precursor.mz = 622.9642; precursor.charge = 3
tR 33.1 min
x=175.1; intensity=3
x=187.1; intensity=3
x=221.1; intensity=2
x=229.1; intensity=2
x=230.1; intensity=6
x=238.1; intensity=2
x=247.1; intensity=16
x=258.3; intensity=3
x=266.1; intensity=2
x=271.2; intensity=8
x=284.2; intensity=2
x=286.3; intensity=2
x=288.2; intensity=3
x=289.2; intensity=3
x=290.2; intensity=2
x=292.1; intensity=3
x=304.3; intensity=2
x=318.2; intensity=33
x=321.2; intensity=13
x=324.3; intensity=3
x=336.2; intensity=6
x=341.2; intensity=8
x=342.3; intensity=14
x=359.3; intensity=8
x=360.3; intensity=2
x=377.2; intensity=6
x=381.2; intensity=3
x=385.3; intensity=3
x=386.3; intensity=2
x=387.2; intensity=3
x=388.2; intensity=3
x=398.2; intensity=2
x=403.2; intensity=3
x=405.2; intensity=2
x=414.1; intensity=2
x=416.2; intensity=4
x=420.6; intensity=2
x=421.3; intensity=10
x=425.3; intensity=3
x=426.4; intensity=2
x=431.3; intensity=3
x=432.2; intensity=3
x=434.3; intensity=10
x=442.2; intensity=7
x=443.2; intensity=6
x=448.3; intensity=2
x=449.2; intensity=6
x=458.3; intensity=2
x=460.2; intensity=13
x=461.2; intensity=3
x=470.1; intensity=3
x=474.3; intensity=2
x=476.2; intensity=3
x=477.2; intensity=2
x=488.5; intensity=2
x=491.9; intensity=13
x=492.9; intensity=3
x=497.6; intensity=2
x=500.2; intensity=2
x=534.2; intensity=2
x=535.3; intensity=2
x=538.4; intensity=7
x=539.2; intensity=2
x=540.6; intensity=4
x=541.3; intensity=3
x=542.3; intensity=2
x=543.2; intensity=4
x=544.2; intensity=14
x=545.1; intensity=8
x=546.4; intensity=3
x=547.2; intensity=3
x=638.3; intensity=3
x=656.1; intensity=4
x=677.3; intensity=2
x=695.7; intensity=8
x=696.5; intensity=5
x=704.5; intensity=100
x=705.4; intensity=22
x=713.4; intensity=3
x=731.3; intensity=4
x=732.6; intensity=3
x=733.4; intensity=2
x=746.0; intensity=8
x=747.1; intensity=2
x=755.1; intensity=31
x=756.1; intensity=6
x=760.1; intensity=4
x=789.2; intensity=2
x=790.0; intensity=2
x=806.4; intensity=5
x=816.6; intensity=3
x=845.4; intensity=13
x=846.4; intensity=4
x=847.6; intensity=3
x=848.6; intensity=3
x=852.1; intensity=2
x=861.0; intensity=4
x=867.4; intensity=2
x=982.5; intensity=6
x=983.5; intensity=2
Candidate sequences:
#1 GDK(+58.01)TPVTQHNEPSEAAK: 70%
Fragment ions: y3-H2O = 271.2, b3-H2O = 341.2, b3-NH3 = 342.3, b3 = 359.3, b3 isotope = 360.3, b8-H2O²⁺ = 434.3, b4 = 460.2, b4 isotope = 461.2, y9²⁺ = 491.9, y13-H2O²⁺ or y13-NH3²⁺ = 695.7, y13²⁺ = 704.5, y7 = 731.3, y14-H2O²⁺ = 746.0, y14²⁺ = 755.1, y8 = 845.4, y8 isotope = 846.4, y9 = 982.5, y9 isotope = 983.5

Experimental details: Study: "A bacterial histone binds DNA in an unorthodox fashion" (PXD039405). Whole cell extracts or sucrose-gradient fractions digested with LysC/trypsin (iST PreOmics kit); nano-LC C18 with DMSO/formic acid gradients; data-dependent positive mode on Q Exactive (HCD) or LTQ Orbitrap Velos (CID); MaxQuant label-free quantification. Experimental condition: organism: Bdellovibrio bacteriovorus; material: cells; extract: sucrose gradient top fraction (soluble cytosolic proteins); method: LTQ Orbitrap Velos, CID, 120 min stepped gradient. Proteins were digested with trypsin. The method of fragmentation was CID. Expect fragment mass errors of up to 0.5 m/z.